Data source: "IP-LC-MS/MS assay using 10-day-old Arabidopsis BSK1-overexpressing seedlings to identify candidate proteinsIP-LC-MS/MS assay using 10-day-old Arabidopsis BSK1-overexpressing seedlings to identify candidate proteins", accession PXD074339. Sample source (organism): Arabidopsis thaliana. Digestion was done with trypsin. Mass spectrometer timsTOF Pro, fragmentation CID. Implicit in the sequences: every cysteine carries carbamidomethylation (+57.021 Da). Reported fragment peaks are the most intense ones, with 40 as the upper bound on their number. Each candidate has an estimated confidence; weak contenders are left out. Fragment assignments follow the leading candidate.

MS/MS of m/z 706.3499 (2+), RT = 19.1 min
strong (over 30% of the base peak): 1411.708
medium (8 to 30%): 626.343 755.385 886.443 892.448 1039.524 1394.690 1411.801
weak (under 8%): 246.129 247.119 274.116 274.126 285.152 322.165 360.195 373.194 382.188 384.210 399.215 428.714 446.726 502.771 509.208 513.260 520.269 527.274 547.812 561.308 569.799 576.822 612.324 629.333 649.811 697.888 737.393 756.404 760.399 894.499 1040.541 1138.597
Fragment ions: y3 +HSR = 399.215 | y4 +Q = 527.274 | y5 +V = 626.343 | y6 +E = 755.385 | y7 +H = 892.448 | y7^2 = 446.726 | y8 +F = 1039.524 | y9 +V = 1138.597 | y9^2 = 569.799 | b2 +CI = 274.126 | b3 +V = 373.194 | b4 +F = 520.269 | y3-17 = 382.188 | a2 = 246.129 | p = 1411.708 | internal VFH = 384.210
Shortlist:
1) CIVFHEVQHSR | 99%
Mods: only the fixed ones | Elemental formula: C61H94N20O17S | Explained intensity: 63% | Backbone bonds with an ion: 7 of 10 | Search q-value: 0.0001 | Observed mass: 1410.685 Da | Order not fixed by the main ion series: C1-I2, H9-R11